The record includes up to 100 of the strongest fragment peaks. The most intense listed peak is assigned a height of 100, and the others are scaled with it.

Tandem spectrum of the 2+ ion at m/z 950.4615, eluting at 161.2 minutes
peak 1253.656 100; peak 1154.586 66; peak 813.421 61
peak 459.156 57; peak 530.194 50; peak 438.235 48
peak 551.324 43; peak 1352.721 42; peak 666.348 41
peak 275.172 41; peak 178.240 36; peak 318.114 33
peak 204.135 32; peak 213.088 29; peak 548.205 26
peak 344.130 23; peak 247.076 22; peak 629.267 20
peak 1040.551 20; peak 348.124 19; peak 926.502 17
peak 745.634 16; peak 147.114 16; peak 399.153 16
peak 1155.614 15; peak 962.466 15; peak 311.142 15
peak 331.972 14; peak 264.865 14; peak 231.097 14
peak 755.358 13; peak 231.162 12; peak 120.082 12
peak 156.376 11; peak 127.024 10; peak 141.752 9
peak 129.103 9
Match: ETMDAVVNNIFDLYAGK (almost certain)
Monoisotopic mass: 1898.9084 Da
Explained intensity: 81%
Taxon: Caenorhabditis elegans
Observed mass: 1898.908 Da
Order not shown by the fragments: E1-T2, M3-A5
Annotated peaks: 147.114 [y1] | 204.135 [y2] | 275.172 [y3] | 438.235 [y4] | 551.324 [y5] | 666.348 [y6] | 813.421 [y7] | 926.502 [y8] | 1040.551 [y9] | 1154.586 [y10] | 1253.656 [y11] | 1352.721 [y12] | 231.097 [b2] | 548.205 [b5] | 129.103 [y1-H2O] | 213.088 [b2-H2O] | 344.130 [b3-H2O] | 459.156 [b4-H2O] | 530.194 [b5-H2O] | 629.267 [b6-H2O] | 247.076 [int(MD)] | 318.114 [int(MDA)] | 348.124 [int(TMD)] | 120.082 [imm. F]

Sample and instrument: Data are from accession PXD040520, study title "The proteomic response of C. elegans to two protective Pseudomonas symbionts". The material is from Caenorhabditis elegans. Sample details: material: whole body; genotype: wild type; treatment: Pseudomonas lurida MYb11; time: 12 h post L4 (young adult); medium: peptone-free medium plates. Enzymatic digestion was performed using trypsin. MS2 spectra: HCD, acquired on Orbitrap Fusion Lumos.